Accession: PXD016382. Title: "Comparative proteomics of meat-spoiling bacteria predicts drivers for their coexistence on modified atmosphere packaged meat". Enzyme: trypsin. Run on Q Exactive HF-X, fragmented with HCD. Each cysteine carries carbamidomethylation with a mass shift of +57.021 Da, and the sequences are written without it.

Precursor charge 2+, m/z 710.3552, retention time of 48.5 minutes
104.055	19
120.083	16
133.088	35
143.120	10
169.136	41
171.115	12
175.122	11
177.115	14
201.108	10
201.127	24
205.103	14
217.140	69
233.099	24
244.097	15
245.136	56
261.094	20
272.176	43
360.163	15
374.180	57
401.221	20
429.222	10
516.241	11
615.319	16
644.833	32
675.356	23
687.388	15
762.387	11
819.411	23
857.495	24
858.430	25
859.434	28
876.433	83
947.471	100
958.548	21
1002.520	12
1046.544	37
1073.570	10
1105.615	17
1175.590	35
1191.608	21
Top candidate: LMEVAGGFVDEPR, 90%
Modifications: none | Molecular formula: C62H98N16O20S | Mass error: +6.6 ppm | Share of listed intensity explained: 65% | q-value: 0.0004 | From protein: YicC family protein (CKN69_10890, A0A7Z8CYK5) | Taxon: Carnobacterium divergens | Observed mass: 1418.696 Da | Order not fixed by the main ion series: L1-M2, V9-D10
Fragment matches: 104.055: imm M, 120.083: imm F, 143.120: internal-VA-28, 171.115: internal-VA, 175.122: y1, 217.140: a2, 233.099: internal-ME-28, 245.136: b2, 261.094: internal-ME, 272.176: y2, 360.163: internal-MEV, 374.180: b3, 401.221: y3, 615.319: y5, 762.387: y6, 819.411: y7, 858.430: y8-18, 876.433: y8, 947.471: y9, 1046.544: y10, 1175.590: y11
Another precursor seems to contribute: APM(ox)FTGIVEGVGAR (2+), giving 687.388: y7, 857.495: y9, 958.548: y10, 1105.615: y11